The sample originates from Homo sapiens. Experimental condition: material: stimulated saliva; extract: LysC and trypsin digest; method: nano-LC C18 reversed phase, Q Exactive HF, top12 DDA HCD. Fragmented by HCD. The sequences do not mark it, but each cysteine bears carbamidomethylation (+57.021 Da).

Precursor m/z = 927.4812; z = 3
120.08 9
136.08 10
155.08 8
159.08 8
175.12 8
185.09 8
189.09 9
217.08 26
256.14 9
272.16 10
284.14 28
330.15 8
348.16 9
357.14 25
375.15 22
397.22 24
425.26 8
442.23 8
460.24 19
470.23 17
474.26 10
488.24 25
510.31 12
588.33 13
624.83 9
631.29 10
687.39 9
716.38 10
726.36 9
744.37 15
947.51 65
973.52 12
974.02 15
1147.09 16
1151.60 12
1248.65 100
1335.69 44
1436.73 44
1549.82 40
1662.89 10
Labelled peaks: y1 175.12, y3 425.26, y4 588.33, y5 687.39, y7 947.51, y7++ 474.26, y9 1151.60, y10 1248.65, y10++ 624.83, y11 1335.69, y12 1436.73, y13 1549.82, y14 1662.89, y16++ 973.52, y19++ 1147.09, b2 217.08, b4 375.15, b5 488.24, b4-H2O 357.14, b5-H2O 470.23, a2 189.09, a5 460.24, internal PG 155.08, internal TG 159.08, internal PS 185.09, internal PW-CO 256.14, internal TGL 272.16, internal PW 284.14, internal PSY-H2O 330.15, internal PSY 348.16, internal PWI 397.22, internal PWIL 510.31, internal PSYPW 631.29, internal PSYPWI 744.37, immonium F 120.08, immonium Y 136.08, y16++ iso1 974.02
Proposed peptides:
1) TDTGLPSYPWILTSPGFPYVYHIR, 99%
Molecular formula: C134H190N30O35 | Error: +7.5 ppm | Matched intensity: 96% | Protein: Proline-rich protein 27 (PRR27, Q6MZM9) | Position in protein: 68-91 | Protein's organism: Homo sapiens | Measured neutral mass: 2779.422 Da